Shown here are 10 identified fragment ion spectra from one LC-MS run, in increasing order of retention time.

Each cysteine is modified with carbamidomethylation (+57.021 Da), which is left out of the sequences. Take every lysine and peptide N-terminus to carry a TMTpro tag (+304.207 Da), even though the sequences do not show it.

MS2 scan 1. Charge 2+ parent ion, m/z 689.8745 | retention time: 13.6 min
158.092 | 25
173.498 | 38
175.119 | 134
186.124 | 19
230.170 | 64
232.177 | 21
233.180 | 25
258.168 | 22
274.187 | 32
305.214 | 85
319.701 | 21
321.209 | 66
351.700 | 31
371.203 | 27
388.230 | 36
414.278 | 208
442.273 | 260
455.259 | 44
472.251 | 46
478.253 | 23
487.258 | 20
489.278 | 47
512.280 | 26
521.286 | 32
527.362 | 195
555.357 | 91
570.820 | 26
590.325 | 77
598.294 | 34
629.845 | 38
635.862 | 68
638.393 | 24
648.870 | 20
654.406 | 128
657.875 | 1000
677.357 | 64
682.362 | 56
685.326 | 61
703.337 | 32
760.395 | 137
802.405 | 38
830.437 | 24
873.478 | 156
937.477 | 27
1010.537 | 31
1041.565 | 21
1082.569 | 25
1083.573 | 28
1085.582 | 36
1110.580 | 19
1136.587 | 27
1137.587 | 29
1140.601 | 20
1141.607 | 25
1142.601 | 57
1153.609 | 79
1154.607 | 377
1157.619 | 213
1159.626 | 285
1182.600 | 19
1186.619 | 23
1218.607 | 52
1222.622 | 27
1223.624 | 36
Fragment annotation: y1 +R = 175.12; y2 +V = 274.19; y3 +N = 388.23; y4 +T = 489.28; y5 +T = 590.33; y6 +S = 677.36; y8 +IM[+15.9949] = 937.48; b1 +H = 442.27; b2 +I = 555.36; y1-NH3 = 158.09; y3-NH3 = 371.20; y4-NH3 = 472.25; y7-CH4SO = 760.40; y8-CH4SO = 873.48; b3-CH4SO = 638.39; b6-H2O++ = 487.26; b7-CH4SO = 1041.57; b8-H2O = 1186.62; a1 = 414.28; a2 = 527.36; p-CH4SO++ = 657.88; cleaved tag = 305.21
Hits:
1. HIM[+15.9949]STTNVR | secure
Intensity explained: 54%; Taxon: Rattus norvegicus; Measured neutral mass: 1377.734 Da; Stretches of unproven order: none

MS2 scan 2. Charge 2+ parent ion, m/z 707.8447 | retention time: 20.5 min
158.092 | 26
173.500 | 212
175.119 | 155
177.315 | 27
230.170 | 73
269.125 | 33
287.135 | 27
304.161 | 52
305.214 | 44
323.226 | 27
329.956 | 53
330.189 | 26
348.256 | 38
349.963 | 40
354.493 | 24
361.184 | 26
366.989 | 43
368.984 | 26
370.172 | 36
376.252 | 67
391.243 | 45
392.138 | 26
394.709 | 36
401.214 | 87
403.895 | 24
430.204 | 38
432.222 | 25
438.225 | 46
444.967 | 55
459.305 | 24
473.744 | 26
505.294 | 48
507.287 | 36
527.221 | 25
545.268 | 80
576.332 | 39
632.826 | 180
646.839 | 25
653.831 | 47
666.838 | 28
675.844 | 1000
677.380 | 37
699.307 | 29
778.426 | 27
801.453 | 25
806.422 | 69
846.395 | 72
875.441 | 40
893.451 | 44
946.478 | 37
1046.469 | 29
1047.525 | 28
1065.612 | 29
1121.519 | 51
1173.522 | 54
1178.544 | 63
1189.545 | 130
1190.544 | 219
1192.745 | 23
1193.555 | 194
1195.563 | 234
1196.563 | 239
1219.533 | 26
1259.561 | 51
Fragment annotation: y1 +R = 175.12; y2 +E = 304.16; b1 +A = 376.25; b2 +E = 505.29; b3 +A = 576.33; b4 +T = 677.38; b5 +E = 806.42; b6 +S = 893.45; y1-NH3 = 158.09; y2-NH3 = 287.14; y5-CH4SO = 545.27; y8-CH4SO = 846.40; b6-H2O = 875.44; b7-H2O = 946.48; b8-CH4SO = 1047.53; a1 = 348.26; a5 = 778.43; p-CH4SO++ = 675.84; cleaved tag = 305.21
Hits:
1. AEATESAM[+15.9949]ER | probable
Intensity explained: 41%; Taxon: Rattus norvegicus; Measured neutral mass: 1413.675 Da; Stretches of unproven order: A7-M8

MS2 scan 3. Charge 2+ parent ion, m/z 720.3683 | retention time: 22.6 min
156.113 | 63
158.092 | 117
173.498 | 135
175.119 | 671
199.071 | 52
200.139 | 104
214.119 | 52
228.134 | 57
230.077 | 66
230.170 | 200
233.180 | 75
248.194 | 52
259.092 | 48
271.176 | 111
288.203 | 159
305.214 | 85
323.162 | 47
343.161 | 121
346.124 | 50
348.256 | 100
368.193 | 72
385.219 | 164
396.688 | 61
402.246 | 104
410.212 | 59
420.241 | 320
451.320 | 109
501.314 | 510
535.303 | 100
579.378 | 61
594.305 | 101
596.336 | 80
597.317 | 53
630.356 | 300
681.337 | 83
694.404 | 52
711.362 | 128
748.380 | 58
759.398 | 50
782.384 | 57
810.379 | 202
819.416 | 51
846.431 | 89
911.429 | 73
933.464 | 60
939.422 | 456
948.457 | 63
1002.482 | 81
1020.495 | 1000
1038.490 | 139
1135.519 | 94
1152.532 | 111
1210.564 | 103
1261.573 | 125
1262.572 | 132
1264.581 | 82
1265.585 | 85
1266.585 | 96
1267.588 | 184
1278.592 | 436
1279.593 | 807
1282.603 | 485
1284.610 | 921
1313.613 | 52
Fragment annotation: y1 +R = 175.12; y2 +L = 288.20; y3 +N = 402.25; y4 +V = 501.31; y5 +E = 630.36; y6 +E = 759.40; y7 +S = 846.43; y8 +S = 933.46; y9 +S = 1020.50; b1 +D = 420.24; b3 +SS = 594.31; b4 +S = 681.34; b5 +E = 810.38; b6 +E = 939.42; b7 +V = 1038.49; b8 +N = 1152.53; y1-NH3 = 158.09; y2-NH3 = 271.18; y3-NH3 = 385.22; y9-H2O = 1002.48; a5 = 782.38; a6 = 911.43; p-H2O++ = 711.36; internal NL-CO = 200.14; internal VN = 214.12; internal NL = 228.13; internal EE = 259.09; internal EVN = 343.16; internal SEE = 346.12; cleaved tag = 305.21
Hits:
1. DSSSEEVNLR | secure
Intensity explained: 52%; Measured neutral mass: 1438.722 Da; Stretches of unproven order: none

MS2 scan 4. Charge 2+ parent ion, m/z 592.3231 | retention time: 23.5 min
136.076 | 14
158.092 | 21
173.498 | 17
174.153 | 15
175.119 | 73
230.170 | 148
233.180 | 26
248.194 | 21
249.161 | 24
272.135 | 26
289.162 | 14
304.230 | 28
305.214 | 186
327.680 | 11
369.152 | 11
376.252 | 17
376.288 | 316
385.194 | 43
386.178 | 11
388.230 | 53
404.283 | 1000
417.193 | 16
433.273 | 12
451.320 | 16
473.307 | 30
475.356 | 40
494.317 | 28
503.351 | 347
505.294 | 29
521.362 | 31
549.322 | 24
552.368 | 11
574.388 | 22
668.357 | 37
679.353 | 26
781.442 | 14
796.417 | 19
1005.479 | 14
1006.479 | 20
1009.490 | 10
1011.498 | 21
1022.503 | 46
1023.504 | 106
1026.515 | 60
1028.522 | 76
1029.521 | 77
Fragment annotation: y1 +R = 175.12; y2 +N = 289.16; y5 +YLN = 679.35; b1 +A = 376.25; b2 +E = 505.29; b3 +Y = 668.36; b4 +L = 781.44; y1-NH3 = 158.09; y2-NH3 = 272.14; y3-H2O = 385.19; y3-NH3 = 386.18; immonium Y = 136.08; cleaved tag = 305.21
Hits:
1. AEYLNNR | probable
Intensity explained: 16%; Taxon: Rattus norvegicus; Measured neutral mass: 1182.632 Da; Stretches of unproven order: none

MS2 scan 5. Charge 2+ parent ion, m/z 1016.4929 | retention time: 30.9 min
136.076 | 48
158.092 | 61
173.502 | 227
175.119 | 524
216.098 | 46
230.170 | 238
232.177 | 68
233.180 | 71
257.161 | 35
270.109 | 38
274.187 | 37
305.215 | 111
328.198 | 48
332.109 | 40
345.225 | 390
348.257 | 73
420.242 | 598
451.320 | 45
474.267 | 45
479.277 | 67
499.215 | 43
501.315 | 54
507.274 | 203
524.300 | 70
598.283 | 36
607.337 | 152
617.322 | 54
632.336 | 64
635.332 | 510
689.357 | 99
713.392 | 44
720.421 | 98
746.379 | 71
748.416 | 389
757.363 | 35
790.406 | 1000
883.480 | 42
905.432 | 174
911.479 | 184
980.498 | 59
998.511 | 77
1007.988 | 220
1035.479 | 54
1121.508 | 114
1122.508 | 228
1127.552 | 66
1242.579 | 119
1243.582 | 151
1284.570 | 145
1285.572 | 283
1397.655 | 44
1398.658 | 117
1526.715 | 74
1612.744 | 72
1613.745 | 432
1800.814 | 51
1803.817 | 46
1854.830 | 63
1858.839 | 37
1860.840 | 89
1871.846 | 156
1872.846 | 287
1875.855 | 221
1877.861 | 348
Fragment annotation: y1 +R = 175.12; y2 +V = 274.19; y3 +A = 345.23; y4 +E = 474.27; y6 +GT = 632.34; y7 +G = 689.36; y8 +T = 790.41; y9 +D = 905.43; y11 +SE = 1121.51; y12 +Y = 1284.57; y13 +I = 1397.66; y15 +SQ = 1612.74; b1 +D = 420.24; b2 +S = 507.27; b3 +Q = 635.33; b4 +I = 748.42; b5 +Y = 911.48; b6 +S = 998.51; b7 +E = 1127.55; b8 +D = 1242.58; y1-NH3 = 158.09; y2-NH3 = 257.16; y3-NH3 = 328.20; b3-H2O = 617.32; b6-H2O = 980.50; a2 = 479.28; a3 = 607.34; a4 = 720.42; a5 = 883.48; p-NH3++ = 1007.99; internal SQ = 216.10; internal SED = 332.11; immonium Y = 136.08; cleaved tag = 305.22; b8 iso1 = 1243.58
Hits:
1. DSQIYSEDTGGTEAVR | secure
Intensity explained: 63%; Taxon: Rattus norvegicus; Measured neutral mass: 2030.971 Da; Stretches of unproven order: G11-T12

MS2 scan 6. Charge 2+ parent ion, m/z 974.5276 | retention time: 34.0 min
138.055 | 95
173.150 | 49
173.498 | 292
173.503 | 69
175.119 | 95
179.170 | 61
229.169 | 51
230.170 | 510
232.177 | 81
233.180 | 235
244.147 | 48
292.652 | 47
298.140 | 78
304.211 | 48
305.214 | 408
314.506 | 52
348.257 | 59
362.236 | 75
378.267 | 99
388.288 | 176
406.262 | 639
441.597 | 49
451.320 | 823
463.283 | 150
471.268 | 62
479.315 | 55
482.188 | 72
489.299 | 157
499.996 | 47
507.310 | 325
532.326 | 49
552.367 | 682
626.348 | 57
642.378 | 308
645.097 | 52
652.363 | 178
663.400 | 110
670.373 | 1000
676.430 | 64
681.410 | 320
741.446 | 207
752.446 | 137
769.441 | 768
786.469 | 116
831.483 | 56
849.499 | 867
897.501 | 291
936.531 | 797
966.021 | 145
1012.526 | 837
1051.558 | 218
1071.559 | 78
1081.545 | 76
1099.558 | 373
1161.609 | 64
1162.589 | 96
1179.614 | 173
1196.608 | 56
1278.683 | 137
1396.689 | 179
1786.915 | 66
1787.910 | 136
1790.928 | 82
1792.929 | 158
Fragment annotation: y1 +K = 451.32; y2 +T = 552.37; y3 +E = 681.41; y4 +A = 752.45; y5 +P = 849.50; y6 +S = 936.53; y7 +D = 1051.56; y8 +Q = 1179.61; y9 +V = 1278.68; b1 +T = 406.26; b2 +T = 507.31; b3 +Y = 670.37; b4 +V = 769.44; b5 +Q = 897.50; b6 +D = 1012.53; b7 +S = 1099.56; b8 +P = 1196.61; b10 +AE = 1396.69; y3-H2O = 663.40; y5-H2O = 831.48; y8-H2O = 1161.61; y8-NH3 = 1162.59; b2-H2O = 489.30; b3-H2O = 652.36; b7-H2O = 1081.55; a1 = 378.27; a2 = 479.32; a3 = 642.38; a4 = 741.45; a7 = 1071.56; p-NH3++ = 966.02; internal PAE = 298.14; cleaved tag = 305.21
Hits:
1. TTYVQDSPAETK | secure
Intensity explained: 77%; Taxon: Rattus norvegicus; Measured neutral mass: 1947.041 Da; Stretches of unproven order: none

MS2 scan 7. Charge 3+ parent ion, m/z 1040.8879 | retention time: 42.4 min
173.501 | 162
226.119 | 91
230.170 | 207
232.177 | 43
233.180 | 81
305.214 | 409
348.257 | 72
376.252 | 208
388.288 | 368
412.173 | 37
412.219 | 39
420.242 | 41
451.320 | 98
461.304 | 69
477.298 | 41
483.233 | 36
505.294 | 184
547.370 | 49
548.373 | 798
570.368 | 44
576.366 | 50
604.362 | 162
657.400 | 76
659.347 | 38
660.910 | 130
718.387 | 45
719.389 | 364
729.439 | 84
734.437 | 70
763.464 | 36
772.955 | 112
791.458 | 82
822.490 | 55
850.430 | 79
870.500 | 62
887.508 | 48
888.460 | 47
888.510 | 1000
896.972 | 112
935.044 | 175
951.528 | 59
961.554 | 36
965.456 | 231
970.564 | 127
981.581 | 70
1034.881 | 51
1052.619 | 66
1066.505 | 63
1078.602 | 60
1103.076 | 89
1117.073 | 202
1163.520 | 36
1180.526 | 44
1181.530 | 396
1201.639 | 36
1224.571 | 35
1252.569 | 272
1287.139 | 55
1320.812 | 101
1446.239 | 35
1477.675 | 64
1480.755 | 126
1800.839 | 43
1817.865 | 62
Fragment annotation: y1 +K = 451.32; y2 +P = 548.37; y4 +GE = 734.44; y5 +G = 791.46; y6 +P = 888.51; y7 +K = 1320.81; y7++ = 660.91; y8++ +H = 729.44; y9++ +S = 772.96; y10++ +V = 822.49; y12++ +PQ = 935.04; y13++ +A = 970.56; y15++ +TD = 1078.60; y17++ +MD = 1201.64; b1 +A = 376.25; b2 +E = 505.29; b3 +V = 604.36; b4 +D = 719.39; b5 +M = 850.43; b6 +D = 965.46; b7 +T = 1066.51; b8 +D = 1181.53; b9 +A = 1252.57; b11 +PQ = 1477.68; b14 +VSH = 1800.84; b15++ +K = 1117.07; b19++ = 1287.14; y6-H2O = 870.50; y13-H2O++ = 961.55; b8-H2O = 1163.52; a1 = 348.26; a2 = 477.30; a3 = 576.37; a9 = 1224.57; p-H2O+++ = 1034.88; internal PQ = 226.12; internal PQVS = 412.22; internal HK = 570.37; internal SHK = 657.40; internal PQVSHK = 981.58; cleaved tag = 305.21
Hits:
1. AEVDMDTDAPQVSHKPGGEPK | secure
Intensity explained: 77%; Measured neutral mass: 3119.642 Da; Stretches of unproven order: P10-Q11, G18-E19

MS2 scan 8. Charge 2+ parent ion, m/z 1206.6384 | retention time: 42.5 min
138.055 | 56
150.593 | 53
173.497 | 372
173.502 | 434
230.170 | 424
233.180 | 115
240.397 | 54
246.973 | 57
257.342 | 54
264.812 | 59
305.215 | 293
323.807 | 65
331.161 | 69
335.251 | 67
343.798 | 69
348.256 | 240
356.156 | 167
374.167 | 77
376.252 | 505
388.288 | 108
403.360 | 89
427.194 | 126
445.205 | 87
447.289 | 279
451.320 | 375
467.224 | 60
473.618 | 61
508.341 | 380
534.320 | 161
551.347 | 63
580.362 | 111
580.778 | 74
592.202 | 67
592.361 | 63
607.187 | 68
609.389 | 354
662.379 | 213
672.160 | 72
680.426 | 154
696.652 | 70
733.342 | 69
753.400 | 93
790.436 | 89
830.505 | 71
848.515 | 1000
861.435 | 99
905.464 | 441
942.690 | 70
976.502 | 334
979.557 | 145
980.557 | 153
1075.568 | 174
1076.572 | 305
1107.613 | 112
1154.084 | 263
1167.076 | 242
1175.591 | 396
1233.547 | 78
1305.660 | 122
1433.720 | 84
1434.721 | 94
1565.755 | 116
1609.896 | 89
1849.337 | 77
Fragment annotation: y1 +K = 451.32; y2 +G = 508.34; y3 +T = 609.39; y4 +A = 680.43; y6 +PA = 848.52; y7 +M = 979.56; y9 +GA = 1107.61; b1 +A = 376.25; b2 +A = 447.29; b3 +S = 534.32; b4 +Q = 662.38; b5 +Q = 790.44; b6 +D = 905.46; b7 +A = 976.50; b8 +V = 1075.57; b10 +TE = 1305.66; b12 +GA = 1433.72; y3-NH3 = 592.36; y6-H2O = 830.51; a1 = 348.26; cleaved tag = 305.22; y7 iso1 = 980.56; b12 iso1 = 1434.72
Hits:
1. AASQQDAVTEGAMPAATGK | secure
Intensity explained: 53%; Taxon: Rattus norvegicus; Measured neutral mass: 2411.262 Da; Stretches of unproven order: T9-E10, G11-A12, P14-A15

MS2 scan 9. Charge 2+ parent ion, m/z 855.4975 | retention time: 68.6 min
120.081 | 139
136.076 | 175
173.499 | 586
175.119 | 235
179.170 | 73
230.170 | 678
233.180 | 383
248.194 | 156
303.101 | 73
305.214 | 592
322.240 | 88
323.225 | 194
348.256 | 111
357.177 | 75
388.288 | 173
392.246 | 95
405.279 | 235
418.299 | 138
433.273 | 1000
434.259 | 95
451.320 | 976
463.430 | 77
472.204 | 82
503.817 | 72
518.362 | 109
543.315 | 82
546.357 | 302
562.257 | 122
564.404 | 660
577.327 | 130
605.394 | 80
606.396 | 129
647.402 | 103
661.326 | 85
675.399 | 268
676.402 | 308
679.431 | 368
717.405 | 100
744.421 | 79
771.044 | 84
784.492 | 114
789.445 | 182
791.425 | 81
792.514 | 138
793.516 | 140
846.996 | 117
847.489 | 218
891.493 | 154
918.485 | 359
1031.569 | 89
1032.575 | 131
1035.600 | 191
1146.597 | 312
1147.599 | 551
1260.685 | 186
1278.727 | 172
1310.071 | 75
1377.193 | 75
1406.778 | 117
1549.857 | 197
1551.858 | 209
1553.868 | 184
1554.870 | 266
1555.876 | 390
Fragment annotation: y1 +K = 451.32; y2 +L = 564.40; y3 +D = 679.43; y4 +L = 792.51; y6 +NE = 1035.60; b1 +Q = 433.27; b2 +L = 546.36; b3 +E = 675.40; b4 +N = 789.45; b5 +E = 918.49; b6 +L = 1031.57; b7 +D = 1146.60; a1 = 405.28; a2 = 518.36; a3 = 647.40; internal LEN = 357.18; internal NELD = 472.20; cleaved tag = 305.21; y4 iso1 = 793.52
Hits:
1. QLENELDLK | secure
Intensity explained: 44%; Taxon: Rattus norvegicus; Measured neutral mass: 1708.980 Da; Stretches of unproven order: none

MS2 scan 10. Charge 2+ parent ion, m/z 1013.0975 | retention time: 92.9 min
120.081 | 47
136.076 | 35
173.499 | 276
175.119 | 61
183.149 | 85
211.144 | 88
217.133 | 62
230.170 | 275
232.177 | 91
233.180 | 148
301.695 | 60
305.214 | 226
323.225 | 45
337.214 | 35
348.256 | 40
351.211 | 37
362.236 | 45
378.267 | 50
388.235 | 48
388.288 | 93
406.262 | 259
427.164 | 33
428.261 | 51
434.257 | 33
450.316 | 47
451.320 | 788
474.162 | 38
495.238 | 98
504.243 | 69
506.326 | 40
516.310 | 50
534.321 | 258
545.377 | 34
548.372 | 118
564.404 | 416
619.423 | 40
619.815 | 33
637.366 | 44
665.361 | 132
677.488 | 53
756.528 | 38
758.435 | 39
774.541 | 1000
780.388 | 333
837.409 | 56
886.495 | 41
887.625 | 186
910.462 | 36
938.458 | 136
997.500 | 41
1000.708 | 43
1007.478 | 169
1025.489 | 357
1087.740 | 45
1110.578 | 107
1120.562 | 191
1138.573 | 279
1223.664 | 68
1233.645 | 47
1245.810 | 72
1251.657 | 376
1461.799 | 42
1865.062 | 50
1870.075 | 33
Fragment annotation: y1 +K = 451.32; y2 +L = 564.40; y3 +I = 677.49; y4 +P = 774.54; y5 +L = 887.63; y6 +L = 1000.71; y7 +S = 1087.74; y9 +GT = 1245.81; b1 +T = 406.26; b2 +Q = 534.32; b3 +M = 665.36; b4 +D = 780.39; b5 +G = 837.41; b6 +T = 938.46; b7 +S = 1025.49; b8 +L = 1138.57; b9 +L = 1251.66; b11 +PI = 1461.80; y4-H2O = 756.53; b2-H2O = 516.31; b7-H2O = 1007.48; b8-H2O = 1120.56; b9-H2O = 1233.65; a1 = 378.27; a2 = 506.33; a3 = 637.37; a6 = 910.46; a7 = 997.50; a8 = 1110.58; a9 = 1223.66; internal LP-CO = 183.15; internal LP = 211.14; cleaved tag = 305.21
Hits:
1. TQMDGTSLLPILK | secure
Intensity explained: 74%; Taxon: Rattus norvegicus; Measured neutral mass: 2024.180 Da; Stretches of unproven order: none

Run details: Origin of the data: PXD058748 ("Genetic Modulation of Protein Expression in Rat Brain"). Derived from Rattus norvegicus. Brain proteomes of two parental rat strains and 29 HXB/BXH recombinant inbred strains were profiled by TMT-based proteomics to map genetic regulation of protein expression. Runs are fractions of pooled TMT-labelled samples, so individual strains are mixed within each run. Conditions of this sample: material: whole brain. Proteolysis was carried out with trypsin. The instrument was Orbitrap Fusion, and the fragmentation method was HCD.